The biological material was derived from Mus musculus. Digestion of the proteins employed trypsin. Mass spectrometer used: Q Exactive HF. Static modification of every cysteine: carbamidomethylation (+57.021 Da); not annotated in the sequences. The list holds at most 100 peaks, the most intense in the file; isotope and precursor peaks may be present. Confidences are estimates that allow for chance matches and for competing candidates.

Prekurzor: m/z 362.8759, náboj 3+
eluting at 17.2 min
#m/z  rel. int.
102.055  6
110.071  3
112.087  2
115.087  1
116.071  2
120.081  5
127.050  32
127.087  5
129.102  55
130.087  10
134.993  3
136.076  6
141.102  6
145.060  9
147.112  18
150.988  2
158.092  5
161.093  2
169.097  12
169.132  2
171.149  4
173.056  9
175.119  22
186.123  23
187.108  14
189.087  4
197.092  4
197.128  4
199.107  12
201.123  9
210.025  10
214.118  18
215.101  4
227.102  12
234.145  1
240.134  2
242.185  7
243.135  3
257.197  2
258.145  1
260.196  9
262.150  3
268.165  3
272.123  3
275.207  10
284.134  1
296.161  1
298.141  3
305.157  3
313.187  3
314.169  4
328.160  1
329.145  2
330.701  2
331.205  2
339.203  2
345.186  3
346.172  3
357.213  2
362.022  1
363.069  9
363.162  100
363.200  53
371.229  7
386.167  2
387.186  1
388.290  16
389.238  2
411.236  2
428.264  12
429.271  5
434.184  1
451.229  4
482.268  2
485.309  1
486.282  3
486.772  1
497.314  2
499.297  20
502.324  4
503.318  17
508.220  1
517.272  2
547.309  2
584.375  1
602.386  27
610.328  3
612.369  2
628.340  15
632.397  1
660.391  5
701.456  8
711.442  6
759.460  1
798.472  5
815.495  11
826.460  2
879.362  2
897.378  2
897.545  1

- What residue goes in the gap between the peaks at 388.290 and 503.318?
  The gap comes to 115.028. The residue that fits is aspartate (D), residue mass 115.027.

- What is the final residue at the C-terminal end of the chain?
  K, that is, lysine.

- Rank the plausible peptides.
  - GDVNVVDLKK - 0.99

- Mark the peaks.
  y1-H2O 129.102
y1-NH3 130.087
a2 145.060
y1 147.112
b2 173.056
y2-H2O 257.197
b3 272.123
y2 275.207
int. VNV 313.187
int. VVD 314.169
int. DVN 329.145
int. DLK 357.213
b4 386.167
y3 388.290
y4-H2O 485.309
y4 503.318
y5-H2O 584.375
y5 602.386
y6 701.456
y7-NH3 798.472
y7 815.495
y8-NH3 897.545

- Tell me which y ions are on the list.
  y1, y2, y3, y4, y5, y6 and y7.

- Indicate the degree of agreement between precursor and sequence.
  Against the calculated m/z of 362.8766, the error is -2.0 ppm.

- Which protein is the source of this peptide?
  Dual specificity calcium/calmodulin-dependent 3',5'-cyclic nucleotide phosphodiesterase 1A (Pde1a, Q61481), residues 45 to 54.